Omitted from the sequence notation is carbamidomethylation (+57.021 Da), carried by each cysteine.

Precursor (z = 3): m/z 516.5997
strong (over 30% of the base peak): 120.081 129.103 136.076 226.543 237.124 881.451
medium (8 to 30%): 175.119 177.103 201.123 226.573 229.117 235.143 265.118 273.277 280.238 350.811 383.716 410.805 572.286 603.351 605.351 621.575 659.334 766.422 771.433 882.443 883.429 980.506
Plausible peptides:
#1 FGVTYVDYATQKR (prob. 99%)
PTMs: none | Molecular formula: C71H106N18O21 | Backbone bonds with an ion: 6 of 12 | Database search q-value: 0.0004 | Protein: beta-glucosidase (FOMPIDRAFT_48442, S8E1Z4) | Position in protein: 431-443 | Measured neutral mass: 1546.777 Da
Identified fragments:
120.08	immonium F
136.08	immonium Y
175.12	y1
177.10	a2
201.12	internal-VT
237.12	internal-TY-CO
265.12	internal-TY
383.72	y6++
572.29	y9++
603.35	y5
766.42	y6
881.45	y7
980.51	y8

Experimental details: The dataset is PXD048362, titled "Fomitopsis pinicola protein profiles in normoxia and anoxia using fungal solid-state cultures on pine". The sample comes from Fomitopsis pinicola. The sample was digested using trypsin. Measurements were performed with Orbitrap Exploris 480 as the instrument.